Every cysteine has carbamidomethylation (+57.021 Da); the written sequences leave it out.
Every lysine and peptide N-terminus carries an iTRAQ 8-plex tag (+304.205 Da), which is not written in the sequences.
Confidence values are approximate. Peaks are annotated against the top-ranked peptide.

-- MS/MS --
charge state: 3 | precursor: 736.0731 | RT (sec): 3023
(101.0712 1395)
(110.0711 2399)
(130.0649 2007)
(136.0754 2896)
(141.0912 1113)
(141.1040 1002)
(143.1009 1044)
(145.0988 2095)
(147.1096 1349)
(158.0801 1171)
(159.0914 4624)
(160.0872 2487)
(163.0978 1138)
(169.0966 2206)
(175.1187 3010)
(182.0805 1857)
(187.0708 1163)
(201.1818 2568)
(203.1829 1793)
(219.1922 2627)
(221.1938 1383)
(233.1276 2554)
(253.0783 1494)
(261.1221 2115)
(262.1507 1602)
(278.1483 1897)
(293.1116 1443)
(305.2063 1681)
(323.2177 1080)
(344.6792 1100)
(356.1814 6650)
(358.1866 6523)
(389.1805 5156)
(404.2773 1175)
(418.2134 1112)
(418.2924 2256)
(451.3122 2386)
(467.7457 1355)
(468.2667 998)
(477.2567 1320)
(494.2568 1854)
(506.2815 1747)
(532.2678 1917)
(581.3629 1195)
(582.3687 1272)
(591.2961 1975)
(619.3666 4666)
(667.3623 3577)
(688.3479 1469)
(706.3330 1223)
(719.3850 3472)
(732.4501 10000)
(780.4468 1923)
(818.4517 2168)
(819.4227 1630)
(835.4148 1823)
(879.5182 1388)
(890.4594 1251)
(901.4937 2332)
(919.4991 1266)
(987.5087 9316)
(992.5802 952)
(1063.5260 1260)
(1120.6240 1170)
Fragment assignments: {"175.1187": "y1 +R", "262.1507": "y2 +S", "706.3330": "y6", "819.4227": "y7 +L", "890.4594": "y8 +A", "987.5087": "y9 +P", "494.2568": "y9 2+", "506.2815": "b3 +GGS", "619.3666": "b4 +I", "732.4501": "b5 +L", "992.5802": "b7 +PY", "1120.6240": "b8 +Q", "389.1805": "internal PYQ", "101.0712": "Q immonium", "136.0754": "Y immonium"}
Rank 1: GGSILPYQVPALN(+0.98)TVESR, fairly high
Modifications: deamidation on N13 | Molecular formula: C91[13C]7H160N25[15N]O31 | Precursor error: +1.2 ppm | Matched intensity: 33% | Cleavages seen: 11 of 17 | Protein: Alpha glucosidase (C7M84_017722, A0A423SJF6) | Protein positions: 735-752 | Neutral mass: 2205.197 Da | Order not fixed by the main ion series: G1-S3, P6-Y7, N13-E16

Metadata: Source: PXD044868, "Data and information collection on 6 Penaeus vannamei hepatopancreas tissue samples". Derived from Penaeus vannamei. The peptides come from proteins digested with trypsin. The spectra were recorded on Q Exactive HF.